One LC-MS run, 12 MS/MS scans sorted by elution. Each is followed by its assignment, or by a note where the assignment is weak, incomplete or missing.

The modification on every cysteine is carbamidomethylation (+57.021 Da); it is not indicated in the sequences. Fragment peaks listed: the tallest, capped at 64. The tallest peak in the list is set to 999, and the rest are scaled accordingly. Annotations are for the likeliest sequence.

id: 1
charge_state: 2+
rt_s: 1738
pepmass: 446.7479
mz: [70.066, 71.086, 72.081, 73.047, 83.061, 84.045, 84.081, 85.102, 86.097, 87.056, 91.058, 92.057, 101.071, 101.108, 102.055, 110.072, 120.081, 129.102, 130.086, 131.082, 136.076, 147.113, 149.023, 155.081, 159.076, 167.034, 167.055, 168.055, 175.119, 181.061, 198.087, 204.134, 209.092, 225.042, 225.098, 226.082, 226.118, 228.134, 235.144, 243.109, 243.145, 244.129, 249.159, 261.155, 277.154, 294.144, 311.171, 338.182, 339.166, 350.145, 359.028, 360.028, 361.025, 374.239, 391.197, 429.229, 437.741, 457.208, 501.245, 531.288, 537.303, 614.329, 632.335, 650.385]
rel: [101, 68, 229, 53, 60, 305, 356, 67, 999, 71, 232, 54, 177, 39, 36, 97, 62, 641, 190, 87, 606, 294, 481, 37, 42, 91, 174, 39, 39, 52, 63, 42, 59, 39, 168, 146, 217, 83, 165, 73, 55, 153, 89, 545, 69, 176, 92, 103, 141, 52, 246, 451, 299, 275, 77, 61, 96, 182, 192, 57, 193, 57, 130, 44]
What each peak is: y1 147.113; y2 261.155; y3 374.239; y4 537.303; y5 650.385; b2 243.109; b5 632.335; y1-18 129.102; y1-17 130.086; y2-18 243.145; y2-17 244.129; b2-18 225.098; b2-17 226.082; b3-18 338.182; b3-17 339.166; b4-18 501.245; b5-18 614.329; a1 101.071; parent-18^2 437.741; int NL 228.134; int LY-28 249.159; int LY 277.154; int NLY 391.197; immonium Q-17 84.045; immonium K-17 84.081; immonium L/I 86.097; immonium N 87.056; immonium K 101.108; immonium Y 136.076
Peptide call: QNLYINK [99%]
Neutral mass: 891.481 Da

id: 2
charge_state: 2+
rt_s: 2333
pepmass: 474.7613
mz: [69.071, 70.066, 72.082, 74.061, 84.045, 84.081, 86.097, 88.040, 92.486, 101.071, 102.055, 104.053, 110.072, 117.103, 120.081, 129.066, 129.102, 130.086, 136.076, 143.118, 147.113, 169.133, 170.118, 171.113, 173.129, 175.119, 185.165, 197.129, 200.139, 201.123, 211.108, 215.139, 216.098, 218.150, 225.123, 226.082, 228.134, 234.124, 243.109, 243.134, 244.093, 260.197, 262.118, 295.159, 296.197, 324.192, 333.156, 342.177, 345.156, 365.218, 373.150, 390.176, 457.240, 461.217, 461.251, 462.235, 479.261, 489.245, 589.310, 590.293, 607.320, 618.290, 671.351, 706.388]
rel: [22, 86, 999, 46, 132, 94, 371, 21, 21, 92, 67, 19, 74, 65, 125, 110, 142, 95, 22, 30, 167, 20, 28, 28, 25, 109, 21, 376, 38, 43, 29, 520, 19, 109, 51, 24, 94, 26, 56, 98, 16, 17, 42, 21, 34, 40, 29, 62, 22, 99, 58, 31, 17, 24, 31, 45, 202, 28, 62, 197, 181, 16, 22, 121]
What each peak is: y1 147.113; y2 218.150; y3 365.218; y4 479.261; y5 607.320; y6 706.388; b2 243.134; y1-18 129.102; y1-17 130.086; y2-18 200.139; y2-17 201.123; y4-18 461.251; y4-17 462.235; y5-17 590.293; b2-18 225.123; b3-18 324.192; a1 102.055; a2 215.139; int VQ 228.134; int NF-28 234.124; int QN 243.109; int NF 262.118; int NFA 333.156; int VQN 342.177; int QNF 390.176; int QNFA 461.217; int VQNF 489.245; immonium V 72.082; immonium E-18 84.045; immonium K-17 84.081; immonium L/I 86.097; immonium Q 101.071; immonium F 120.081
Peptide call: EIVQNFAK [99%]
Neutral mass: 947.508 Da

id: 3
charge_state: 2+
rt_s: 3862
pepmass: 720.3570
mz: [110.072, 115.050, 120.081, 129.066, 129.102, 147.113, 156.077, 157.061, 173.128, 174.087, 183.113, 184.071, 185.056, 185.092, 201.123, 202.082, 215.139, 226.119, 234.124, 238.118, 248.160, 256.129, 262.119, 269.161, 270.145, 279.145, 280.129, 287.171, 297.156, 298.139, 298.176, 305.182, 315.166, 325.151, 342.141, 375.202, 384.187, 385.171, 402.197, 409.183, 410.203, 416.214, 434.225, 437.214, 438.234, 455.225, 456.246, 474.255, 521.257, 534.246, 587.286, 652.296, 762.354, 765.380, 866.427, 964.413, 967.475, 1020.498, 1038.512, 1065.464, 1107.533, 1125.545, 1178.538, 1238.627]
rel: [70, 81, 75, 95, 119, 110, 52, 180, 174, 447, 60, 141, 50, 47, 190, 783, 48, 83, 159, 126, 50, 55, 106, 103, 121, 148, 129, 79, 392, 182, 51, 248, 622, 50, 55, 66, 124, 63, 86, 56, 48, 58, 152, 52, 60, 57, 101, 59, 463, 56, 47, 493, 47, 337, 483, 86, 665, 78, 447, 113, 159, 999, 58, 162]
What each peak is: y1 147.113; y9 967.475; y10 1038.512; y11 1125.545; y12 1238.627; b2 202.082; b3 315.166; b4 402.197; y1-18 129.102; y10-18 1020.498; y11-18 1107.533; b2-18 184.071; b2-17 185.056; b3-18 297.156; b3-17 298.139; b4-18 384.187; b4-17 385.171; b5-18 455.225; a2 174.087; a3 287.171; int SL-28 173.128; int SL-18 183.113; int SL 201.123; immonium H 110.072
Peptide call: NSLSAADETPHIGK [90%]
Neutral mass: 1438.699 Da

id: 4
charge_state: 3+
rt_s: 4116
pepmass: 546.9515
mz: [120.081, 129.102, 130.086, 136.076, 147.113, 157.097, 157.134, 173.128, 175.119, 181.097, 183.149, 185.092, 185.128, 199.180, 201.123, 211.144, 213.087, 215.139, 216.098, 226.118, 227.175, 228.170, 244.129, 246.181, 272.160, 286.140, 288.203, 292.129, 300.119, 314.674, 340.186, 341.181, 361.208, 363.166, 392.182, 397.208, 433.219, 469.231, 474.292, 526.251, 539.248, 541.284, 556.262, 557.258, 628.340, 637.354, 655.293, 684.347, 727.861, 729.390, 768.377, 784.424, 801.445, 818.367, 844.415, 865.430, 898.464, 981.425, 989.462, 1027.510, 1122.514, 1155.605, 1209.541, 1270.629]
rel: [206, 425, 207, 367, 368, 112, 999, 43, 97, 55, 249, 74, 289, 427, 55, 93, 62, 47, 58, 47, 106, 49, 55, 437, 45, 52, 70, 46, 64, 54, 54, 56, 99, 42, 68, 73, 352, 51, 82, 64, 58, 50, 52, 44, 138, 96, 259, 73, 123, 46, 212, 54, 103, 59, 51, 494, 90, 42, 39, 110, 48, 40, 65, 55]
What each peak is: y1 147.113; y2 246.181; y3 361.208; y4 474.292; y5 637.354; y6 784.424; y7 898.464; y8 1027.510; y9 1155.605; y10 1270.629; y11^2 684.347; y12^2 727.861; b2 185.128; b3 272.160; y1-18 129.102; y1-17 130.086; y2-18 228.170; a2 157.134; int SP-28 157.097; int IS-28 173.128; int SP 185.092; int IS 201.123; int PD 213.087; int DK 244.129; int SPD 300.119; int PDK 341.181; int YLD 392.182; int FYLD 539.248; immonium F 120.081; immonium Y 136.076
Peptide call: AISPDKENFYLDVK [99%]
Neutral mass: 1637.833 Da

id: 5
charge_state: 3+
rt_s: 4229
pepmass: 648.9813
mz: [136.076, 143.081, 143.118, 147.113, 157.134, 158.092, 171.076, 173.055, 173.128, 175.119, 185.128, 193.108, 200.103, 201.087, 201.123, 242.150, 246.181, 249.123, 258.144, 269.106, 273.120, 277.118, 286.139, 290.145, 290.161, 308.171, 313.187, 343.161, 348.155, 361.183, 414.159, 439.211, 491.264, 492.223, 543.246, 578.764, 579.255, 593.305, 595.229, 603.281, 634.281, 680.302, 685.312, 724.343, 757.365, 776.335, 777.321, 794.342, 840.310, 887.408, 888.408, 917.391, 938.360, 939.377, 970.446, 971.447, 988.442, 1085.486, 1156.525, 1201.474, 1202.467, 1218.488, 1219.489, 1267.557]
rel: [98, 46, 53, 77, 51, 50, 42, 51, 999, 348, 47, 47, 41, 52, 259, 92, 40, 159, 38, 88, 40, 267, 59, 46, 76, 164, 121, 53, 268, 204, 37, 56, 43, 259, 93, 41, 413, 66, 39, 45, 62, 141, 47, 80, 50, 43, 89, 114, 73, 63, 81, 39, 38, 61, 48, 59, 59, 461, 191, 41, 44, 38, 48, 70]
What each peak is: y1 147.113; y2 246.181; y4 491.264; y6 757.365; y7 917.391; y9 1085.486; y9^2 543.246; y10 1156.525; y10^2 578.764; b2 201.123; y5-17 603.281; y11-17 1267.557; y11-17^2 634.281; a2 173.128; int ALQ 313.187; int FEA 348.155; int PACHE 595.229
Peptide call: TVFEALQAPACHENMVK [99%]
Neutral mass: 1943.922 Da

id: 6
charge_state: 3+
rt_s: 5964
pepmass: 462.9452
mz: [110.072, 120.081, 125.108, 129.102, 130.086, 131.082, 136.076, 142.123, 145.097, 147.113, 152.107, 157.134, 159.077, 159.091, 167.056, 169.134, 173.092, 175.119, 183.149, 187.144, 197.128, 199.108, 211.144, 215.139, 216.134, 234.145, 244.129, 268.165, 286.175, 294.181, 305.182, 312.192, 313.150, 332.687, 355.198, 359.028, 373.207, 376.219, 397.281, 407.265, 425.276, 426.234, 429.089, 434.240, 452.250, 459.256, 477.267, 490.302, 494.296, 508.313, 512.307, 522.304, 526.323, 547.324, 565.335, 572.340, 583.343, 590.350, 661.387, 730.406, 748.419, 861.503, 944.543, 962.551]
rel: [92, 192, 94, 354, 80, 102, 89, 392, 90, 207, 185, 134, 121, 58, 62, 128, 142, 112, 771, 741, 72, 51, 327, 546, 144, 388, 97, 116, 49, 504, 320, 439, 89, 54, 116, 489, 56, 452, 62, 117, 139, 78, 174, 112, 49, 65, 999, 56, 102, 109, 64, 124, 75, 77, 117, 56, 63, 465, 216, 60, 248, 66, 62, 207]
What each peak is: y1 147.113; y2 234.145; y3 305.182; y4 376.219; y5 477.267; y6 590.350; y7 661.387; y8 748.419; y9 861.503; y10 962.551; b2 215.139; b3 312.192; b4 425.276; b5 526.323; y1-18 129.102; y1-17 130.086; y2-18 216.134; y5-18 459.256; y6-18 572.340; y8-18 730.406; y10-18 944.543; b2-18 197.128; b3-18 294.181; b4-18 407.265; b5-18 508.313; a2 187.144; a4 397.281; int SA-28 131.082; int TA-28 145.097; int SA 159.077; int TA 173.092; int PI-28 183.149; int TP 199.108; int PI 211.144; int TAA 244.129; int AIT-18 268.165; int AIT 286.175; int TLSA 373.207; int PITLS 512.307; int PITLSA 583.343
Peptide call: LTPITLSAITAASK [99%]
Neutral mass: 1385.814 Da

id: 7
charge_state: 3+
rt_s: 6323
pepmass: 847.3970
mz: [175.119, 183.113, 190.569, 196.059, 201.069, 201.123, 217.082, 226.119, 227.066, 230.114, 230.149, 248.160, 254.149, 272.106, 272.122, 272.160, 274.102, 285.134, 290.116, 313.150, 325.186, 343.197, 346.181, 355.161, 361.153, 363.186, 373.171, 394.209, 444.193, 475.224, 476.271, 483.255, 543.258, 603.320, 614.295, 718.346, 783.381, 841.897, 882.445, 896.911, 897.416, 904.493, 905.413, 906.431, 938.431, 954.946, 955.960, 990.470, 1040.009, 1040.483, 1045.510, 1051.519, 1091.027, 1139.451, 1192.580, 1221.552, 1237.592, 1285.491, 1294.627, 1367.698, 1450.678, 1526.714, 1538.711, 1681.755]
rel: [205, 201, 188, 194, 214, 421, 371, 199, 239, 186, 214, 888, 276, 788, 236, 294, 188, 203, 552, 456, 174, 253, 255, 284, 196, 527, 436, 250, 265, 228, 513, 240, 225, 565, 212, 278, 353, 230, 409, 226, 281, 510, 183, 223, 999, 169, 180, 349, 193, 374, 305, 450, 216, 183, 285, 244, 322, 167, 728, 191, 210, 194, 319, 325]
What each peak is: y2 248.160; y3 363.186; y4 476.271; y8 904.493; y13 1526.714; b3 272.122; b4 373.171; y2-18 230.149; y15-18^2 896.911; y15-17^2 897.416; b4-18 355.161; int GDT 274.102
Peptide call: VGDTVEEFHCNNSFSDLIIDTK [90%]
Neutral mass: 2539.169 Da
Probably mixed in: MSAATVAVQGSGWGWLGYDKENGR (3+), giving y1 175.119; b3 290.116; y3 346.181; b4 361.153; y4 475.224; y5 603.320; y6 718.346; y8 938.431; y9 1051.519; y10 1237.592

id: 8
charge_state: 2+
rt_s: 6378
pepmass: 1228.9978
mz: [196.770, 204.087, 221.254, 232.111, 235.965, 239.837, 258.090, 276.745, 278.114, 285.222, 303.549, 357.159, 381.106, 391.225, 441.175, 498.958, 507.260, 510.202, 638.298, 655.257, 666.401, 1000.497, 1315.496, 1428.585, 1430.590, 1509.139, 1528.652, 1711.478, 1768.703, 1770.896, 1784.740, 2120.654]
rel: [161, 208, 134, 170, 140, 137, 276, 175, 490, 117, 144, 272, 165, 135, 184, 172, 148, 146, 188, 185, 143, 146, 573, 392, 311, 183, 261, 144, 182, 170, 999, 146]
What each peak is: y4 507.260; y5 638.298; y11 1315.496; y12 1428.585; y15 1784.740; b3 278.114; b4 441.175; b6-18 655.257; int PC 258.090; int PCV 357.159
Peptide call: GGYYMTPCVLGDCTDEMTCVK [90%]
Neutral mass: 2455.981 Da

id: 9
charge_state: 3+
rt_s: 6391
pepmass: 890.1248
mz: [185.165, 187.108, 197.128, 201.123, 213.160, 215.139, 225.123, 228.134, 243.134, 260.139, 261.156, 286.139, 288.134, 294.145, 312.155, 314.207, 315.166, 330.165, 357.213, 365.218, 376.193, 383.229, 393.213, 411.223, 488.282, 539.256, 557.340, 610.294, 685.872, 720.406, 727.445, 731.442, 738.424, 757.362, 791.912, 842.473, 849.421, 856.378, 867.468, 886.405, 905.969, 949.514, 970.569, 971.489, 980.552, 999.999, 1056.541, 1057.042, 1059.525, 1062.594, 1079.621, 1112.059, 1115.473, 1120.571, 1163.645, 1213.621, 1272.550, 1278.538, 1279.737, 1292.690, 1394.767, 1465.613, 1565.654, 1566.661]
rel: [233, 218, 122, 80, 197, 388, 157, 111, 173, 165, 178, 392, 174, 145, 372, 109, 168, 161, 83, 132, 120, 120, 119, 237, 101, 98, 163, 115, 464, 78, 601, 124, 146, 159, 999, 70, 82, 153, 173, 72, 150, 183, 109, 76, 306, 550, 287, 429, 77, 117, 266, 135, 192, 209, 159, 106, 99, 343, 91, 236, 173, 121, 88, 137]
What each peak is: y5 557.340; y7 727.445; y8 842.473; y9 970.569; y12^2 685.872; y14^2 791.912; y15^2 849.421; y16^2 905.969; y17^2 971.489; y18^2 999.999; y19^2 1056.541; y20^2 1120.571; y22^2 1213.621; b2 243.134; b3 330.165; y20-17^2 1112.059; b2-18 225.123; b3-18 312.155; b4-18 411.223; a2 215.139; int SV 187.108; int LS 201.123; int VQ 228.134; int SVQ 315.166; int PLTA 383.229; y19^2 13C 1057.042
Peptide call: ELSVQLGMLDPDERDKDGLPLTAR [99%]
Neutral mass: 2667.353 Da
Probably mixed in: GLDVDSLVIEHIQVNK (2+), giving y2 261.156; b3 286.139; y4 488.282; y6 738.424; y7 867.468; y8 980.552; y9 1079.621; y11 1279.737; y12 1394.767

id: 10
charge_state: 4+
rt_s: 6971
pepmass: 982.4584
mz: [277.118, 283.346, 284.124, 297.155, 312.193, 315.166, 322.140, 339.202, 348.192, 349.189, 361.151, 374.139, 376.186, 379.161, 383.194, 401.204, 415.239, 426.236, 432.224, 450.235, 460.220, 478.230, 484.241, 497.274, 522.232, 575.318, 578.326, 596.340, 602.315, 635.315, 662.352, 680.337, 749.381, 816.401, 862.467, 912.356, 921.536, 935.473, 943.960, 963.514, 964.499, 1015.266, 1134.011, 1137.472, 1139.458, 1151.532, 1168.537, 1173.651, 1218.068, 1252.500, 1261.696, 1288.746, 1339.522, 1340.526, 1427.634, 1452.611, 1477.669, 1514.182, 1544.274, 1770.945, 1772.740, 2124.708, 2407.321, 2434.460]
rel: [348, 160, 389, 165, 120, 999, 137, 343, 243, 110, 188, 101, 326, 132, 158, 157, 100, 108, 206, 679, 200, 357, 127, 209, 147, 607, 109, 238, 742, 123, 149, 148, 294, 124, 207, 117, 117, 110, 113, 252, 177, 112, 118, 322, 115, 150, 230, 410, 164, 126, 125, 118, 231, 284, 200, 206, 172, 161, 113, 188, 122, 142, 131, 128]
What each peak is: y6 602.315; y11 1137.472; y12 1252.500; y13 1339.522; y14 1452.611; y28^2 1427.634; b4 315.166; b5 478.230; b4-18 297.155; b5-18 460.220; a5 450.235; int PQL 339.202; int PQLS 426.236; int PQLSA 497.274; int PQLSAV 596.340; y13 13C 1340.526
Peptide call: TGVGYPQLSAVIECADAAHGLGGHIISDGGCTCPGDVSK [60%]
Neutral mass: 3925.804 Da

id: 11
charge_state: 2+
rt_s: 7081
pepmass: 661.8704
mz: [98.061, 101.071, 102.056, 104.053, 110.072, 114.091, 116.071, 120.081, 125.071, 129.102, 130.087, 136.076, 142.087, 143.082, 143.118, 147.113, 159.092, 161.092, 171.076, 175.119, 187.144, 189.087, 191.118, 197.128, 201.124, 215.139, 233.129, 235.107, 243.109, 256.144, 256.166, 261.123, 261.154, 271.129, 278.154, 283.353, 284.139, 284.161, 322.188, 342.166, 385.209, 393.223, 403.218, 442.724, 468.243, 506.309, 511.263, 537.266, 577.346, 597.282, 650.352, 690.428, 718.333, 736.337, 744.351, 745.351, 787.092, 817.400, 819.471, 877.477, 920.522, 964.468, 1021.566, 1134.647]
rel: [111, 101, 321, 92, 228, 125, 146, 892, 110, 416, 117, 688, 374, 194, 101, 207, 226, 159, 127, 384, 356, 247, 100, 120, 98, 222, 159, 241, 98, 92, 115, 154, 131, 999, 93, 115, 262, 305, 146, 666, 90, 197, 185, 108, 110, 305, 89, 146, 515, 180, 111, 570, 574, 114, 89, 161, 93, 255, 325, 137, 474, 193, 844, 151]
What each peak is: y1 175.119; y2 322.188; y3 393.223; y4 506.309; y5 577.346; y6 690.428; y7 819.471; y8 920.522; y9 1021.566; y10 1134.647; b2 189.087; b4 403.218; b2-18 171.076; b3-18 284.161; b4-18 385.209; a2 161.092; int ALA 256.166; immonium E 102.056; immonium F 120.081
Peptide call: STITTELALAFR [99%]
Neutral mass: 1321.726 Da

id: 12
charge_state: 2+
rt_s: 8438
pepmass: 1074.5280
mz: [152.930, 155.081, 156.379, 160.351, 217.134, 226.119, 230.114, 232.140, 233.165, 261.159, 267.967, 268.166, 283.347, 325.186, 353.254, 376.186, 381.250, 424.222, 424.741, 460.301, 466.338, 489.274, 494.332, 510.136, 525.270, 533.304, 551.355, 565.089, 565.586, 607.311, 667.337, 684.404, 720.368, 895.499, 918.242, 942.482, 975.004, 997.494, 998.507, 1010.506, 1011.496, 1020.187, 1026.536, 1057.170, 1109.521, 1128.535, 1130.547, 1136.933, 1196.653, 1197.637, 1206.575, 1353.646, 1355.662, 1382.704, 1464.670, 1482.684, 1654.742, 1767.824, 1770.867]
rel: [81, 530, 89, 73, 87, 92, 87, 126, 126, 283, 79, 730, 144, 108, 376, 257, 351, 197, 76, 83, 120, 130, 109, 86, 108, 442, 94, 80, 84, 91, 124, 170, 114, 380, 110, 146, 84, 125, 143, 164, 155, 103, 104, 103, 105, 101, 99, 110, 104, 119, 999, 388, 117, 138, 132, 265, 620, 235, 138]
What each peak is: y2 232.140; y5 533.304; y10 1109.521; y11 1206.575; y12 1353.646; y13 1482.684; y15 1654.742; y16 1767.824; y18^2 997.494; b2 155.081; b3 268.166; b4 381.250; b5 494.332; b6 551.355; y13-18 1464.670; a4 353.254; a5 466.338
Peptide call: PGLLLGDEFPNFEADTTVGR [90%]
Neutral mass: 2147.041 Da

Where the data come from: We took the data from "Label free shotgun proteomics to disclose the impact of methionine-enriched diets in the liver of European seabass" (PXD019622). Organism: Dicentrarchus labrax. Sample details: material: liver; time: 85 days of feeding. The protease used was trypsin. The measurements were made on Q Exactive.